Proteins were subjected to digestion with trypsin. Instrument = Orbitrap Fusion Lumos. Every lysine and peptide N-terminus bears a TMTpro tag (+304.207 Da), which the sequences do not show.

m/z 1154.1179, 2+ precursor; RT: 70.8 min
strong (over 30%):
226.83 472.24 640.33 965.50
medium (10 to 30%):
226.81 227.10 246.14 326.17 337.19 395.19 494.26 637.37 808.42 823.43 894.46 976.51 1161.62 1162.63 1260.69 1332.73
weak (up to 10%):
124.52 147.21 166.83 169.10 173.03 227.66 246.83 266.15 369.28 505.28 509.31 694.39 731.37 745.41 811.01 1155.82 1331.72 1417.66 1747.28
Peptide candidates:
- FGQGEAAPVVAPAPAPAPEVQ (99%)
Molecular formula: C99[13C]7H164N24[15N]2O31; Theoretical neutral mass: 2306.2231 Da; Intensity explained: 67%; Bond coverage: 13 of 20; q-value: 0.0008; Precursor neutral mass: 2306.221 Da
Annotated peaks: 169.10 internal-AP, 227.10 internal-PE, 246.14 y2, 266.15 internal-PAP, 326.17 internal-PEV, 337.19 internal-APAP, 395.19 internal-PAPE, 472.24 y4, 494.26 internal-PAPEV, 505.28 internal-PAPAPA, 509.31 b2, 637.37 b3, 640.33 y6, 694.39 b4, 808.42 y8, 823.43 b5, 894.46 b6, 965.50 b7, 976.51 y10, 1161.62 b9, 1162.63 b9 isotope, 1260.69 b10, 1331.72 b11, 1332.73 b11 isotope